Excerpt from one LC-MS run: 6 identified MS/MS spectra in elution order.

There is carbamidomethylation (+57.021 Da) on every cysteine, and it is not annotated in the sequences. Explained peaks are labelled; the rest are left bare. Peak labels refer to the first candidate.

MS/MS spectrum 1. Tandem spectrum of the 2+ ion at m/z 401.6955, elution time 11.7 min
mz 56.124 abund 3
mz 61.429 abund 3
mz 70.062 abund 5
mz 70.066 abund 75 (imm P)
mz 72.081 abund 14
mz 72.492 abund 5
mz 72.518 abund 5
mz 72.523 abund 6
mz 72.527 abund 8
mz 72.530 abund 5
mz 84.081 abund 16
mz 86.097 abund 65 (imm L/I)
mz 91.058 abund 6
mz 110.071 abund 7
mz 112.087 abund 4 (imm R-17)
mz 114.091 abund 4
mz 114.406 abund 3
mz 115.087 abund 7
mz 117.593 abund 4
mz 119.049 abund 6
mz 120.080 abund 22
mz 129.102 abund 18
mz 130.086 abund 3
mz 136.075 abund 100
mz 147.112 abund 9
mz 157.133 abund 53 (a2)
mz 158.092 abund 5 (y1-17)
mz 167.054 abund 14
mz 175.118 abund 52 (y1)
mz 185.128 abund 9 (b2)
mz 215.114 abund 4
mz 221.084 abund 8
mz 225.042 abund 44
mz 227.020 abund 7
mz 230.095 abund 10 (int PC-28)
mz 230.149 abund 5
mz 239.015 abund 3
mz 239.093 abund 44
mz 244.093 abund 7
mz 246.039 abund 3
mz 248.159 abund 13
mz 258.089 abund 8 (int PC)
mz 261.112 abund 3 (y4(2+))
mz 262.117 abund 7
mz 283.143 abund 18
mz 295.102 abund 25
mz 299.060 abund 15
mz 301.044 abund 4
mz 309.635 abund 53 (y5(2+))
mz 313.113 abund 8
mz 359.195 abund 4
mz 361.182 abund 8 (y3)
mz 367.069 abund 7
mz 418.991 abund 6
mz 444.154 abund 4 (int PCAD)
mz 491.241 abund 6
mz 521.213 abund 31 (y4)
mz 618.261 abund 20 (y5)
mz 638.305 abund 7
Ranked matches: {"ALPCADR": "98%"}
Explained intensity: 44% | Cleavages seen: 4 of 6 | Observed mass: 801.376 Da

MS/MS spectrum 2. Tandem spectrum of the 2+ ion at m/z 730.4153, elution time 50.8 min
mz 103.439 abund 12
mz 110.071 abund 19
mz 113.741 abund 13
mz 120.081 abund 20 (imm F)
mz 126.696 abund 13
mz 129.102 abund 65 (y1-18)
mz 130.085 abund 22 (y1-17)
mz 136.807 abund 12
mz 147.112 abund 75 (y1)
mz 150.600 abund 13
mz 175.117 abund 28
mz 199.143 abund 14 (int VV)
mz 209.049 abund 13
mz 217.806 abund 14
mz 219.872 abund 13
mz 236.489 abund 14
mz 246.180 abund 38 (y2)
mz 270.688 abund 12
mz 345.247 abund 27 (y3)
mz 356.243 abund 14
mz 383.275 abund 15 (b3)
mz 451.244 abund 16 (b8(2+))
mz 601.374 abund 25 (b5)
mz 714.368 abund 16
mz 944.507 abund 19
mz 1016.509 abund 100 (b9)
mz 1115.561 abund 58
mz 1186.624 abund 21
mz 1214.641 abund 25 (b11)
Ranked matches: {"RIIAFENGDVVVK": "99%"}
Explained intensity: 59% | Cleavages seen: 7 of 12 | Observed mass: 1458.816 Da

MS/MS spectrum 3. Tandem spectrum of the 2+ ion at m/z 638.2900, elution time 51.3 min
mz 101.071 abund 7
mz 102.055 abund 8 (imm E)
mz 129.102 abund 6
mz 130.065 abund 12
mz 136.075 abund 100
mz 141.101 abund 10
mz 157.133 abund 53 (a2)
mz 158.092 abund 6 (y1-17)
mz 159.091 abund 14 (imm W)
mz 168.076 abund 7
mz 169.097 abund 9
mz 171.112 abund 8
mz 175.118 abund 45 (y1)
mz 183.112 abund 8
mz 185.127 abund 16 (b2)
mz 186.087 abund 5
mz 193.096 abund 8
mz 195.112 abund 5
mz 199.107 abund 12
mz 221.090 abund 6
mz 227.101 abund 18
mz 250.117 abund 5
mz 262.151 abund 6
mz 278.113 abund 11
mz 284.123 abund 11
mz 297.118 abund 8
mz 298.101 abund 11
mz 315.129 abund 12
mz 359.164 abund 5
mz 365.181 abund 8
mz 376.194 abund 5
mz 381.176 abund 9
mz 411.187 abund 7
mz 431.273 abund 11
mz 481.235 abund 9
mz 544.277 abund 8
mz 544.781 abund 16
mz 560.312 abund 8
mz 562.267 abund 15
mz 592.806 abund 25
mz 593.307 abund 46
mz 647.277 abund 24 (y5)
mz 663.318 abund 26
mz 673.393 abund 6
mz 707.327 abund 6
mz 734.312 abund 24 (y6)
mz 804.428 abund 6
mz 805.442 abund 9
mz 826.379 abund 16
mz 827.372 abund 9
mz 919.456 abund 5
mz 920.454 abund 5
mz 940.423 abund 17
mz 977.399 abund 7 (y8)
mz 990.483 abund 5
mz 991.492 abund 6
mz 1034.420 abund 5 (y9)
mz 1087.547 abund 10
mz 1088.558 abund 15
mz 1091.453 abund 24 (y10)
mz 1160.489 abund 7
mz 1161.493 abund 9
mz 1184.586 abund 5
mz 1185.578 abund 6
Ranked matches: {"ALGGGWSPEMDR": "99%"}
Explained intensity: 27% | Cleavages seen: 6 of 11 | Observed mass: 1274.565 Da

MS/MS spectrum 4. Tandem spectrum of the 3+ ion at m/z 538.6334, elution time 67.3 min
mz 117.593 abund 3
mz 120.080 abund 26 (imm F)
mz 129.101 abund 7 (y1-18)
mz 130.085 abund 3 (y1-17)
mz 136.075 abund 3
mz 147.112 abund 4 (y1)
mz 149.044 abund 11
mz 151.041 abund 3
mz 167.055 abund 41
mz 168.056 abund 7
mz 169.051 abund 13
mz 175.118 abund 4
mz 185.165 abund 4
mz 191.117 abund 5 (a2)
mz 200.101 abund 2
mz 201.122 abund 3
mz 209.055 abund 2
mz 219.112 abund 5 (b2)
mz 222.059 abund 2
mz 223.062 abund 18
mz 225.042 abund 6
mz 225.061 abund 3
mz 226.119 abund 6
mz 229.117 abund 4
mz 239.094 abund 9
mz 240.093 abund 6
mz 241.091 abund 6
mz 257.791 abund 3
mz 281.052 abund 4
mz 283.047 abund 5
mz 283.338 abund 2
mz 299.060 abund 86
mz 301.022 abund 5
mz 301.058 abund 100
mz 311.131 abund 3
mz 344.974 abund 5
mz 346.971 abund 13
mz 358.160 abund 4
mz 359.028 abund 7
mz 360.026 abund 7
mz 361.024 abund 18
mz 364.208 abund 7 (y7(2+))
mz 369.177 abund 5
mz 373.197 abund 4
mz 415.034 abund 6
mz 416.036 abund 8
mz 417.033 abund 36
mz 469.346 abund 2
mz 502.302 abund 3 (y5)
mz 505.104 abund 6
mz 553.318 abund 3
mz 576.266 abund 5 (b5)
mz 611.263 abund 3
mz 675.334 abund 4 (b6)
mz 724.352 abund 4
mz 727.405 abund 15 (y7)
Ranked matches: {"AFVEEVLVPQAQGVK": "90%"}
Explained intensity: 15% | Cleavages seen: 6 of 14 | Observed mass: 1612.878 Da

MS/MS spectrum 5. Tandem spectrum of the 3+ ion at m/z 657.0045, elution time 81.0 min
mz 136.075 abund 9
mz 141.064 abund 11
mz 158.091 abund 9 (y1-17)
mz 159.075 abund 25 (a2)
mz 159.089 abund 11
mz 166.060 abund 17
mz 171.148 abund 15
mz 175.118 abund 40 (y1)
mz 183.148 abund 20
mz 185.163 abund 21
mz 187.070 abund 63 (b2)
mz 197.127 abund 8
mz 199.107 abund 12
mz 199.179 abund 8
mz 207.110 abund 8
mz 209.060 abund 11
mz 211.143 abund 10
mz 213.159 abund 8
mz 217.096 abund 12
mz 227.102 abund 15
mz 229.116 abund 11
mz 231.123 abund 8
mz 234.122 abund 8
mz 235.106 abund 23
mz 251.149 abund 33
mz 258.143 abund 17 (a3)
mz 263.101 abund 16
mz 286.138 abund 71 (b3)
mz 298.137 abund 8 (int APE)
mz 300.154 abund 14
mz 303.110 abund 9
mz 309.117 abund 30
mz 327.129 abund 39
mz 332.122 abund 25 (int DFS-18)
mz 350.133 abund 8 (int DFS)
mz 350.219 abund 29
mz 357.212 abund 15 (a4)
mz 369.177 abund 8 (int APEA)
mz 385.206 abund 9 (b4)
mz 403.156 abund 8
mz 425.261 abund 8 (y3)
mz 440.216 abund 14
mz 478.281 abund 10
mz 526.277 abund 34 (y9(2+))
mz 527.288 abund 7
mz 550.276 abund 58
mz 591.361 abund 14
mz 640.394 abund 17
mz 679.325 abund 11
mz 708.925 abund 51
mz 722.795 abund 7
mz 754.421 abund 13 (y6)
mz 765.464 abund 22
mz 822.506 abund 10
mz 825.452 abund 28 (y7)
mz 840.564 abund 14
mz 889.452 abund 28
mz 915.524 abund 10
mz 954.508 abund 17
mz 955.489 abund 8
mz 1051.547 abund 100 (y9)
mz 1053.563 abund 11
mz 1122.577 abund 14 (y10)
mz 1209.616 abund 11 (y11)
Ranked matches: {"GEVVIDFSAPEASLEHLR": "99%"}
Explained intensity: 41% | Cleavages seen: 10 of 17 | Observed mass: 1967.992 Da

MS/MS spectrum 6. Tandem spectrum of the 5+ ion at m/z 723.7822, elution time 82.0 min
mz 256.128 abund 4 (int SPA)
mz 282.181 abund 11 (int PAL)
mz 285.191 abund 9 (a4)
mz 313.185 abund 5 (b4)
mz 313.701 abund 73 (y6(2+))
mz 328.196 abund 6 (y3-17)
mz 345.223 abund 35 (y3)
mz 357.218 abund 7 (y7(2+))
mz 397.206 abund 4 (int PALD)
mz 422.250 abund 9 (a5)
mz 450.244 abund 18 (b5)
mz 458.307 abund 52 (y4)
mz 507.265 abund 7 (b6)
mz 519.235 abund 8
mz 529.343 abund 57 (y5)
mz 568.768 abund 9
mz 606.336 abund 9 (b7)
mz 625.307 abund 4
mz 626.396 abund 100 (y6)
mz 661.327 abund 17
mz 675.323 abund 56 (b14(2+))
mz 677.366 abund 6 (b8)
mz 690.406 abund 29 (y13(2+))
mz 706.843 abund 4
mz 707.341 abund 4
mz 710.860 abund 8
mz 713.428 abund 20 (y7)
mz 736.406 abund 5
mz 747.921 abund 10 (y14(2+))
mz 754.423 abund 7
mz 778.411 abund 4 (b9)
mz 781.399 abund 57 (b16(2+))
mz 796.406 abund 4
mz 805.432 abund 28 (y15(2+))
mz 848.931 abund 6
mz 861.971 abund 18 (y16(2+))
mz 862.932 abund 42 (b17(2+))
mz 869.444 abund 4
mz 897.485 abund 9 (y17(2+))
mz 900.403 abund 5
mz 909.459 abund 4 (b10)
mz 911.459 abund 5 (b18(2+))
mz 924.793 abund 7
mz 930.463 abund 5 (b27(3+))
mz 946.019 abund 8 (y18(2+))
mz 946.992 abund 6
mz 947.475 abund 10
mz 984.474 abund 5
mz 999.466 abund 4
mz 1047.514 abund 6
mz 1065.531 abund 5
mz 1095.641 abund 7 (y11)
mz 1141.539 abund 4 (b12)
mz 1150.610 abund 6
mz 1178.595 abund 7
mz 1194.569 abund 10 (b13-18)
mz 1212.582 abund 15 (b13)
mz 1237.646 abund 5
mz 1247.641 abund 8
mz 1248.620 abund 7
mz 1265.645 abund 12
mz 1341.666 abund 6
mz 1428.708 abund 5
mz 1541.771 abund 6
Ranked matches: {"AAAVHGVATMMTAHVLYPALDDQRPATLSPAIIGR": "99%"}
Explained intensity: 80% | Cleavages seen: 24 of 34 | Observed mass: 3613.875 Da

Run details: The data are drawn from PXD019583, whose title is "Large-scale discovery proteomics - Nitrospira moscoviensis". Origin (species): Nitrospira moscoviensis. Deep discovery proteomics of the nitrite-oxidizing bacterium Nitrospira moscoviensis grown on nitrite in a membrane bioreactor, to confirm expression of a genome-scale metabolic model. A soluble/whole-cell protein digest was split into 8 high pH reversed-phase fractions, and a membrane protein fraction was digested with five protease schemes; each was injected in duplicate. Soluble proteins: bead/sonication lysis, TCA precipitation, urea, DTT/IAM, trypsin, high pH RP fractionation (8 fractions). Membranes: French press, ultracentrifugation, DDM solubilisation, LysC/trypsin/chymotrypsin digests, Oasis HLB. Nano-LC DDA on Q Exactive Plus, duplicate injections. Conditions of this sample: run type: fraction series; strain: M-1; genome: NZ_CP011801.1; material: cells; medium: NOB mineral salts medium with nitrite; setting: membrane bioreactor, steady state; extract: soluble protein fraction, high pH reversed-phase fractionated; fraction: high pH fraction 8. The proteins had been digested by trypsin.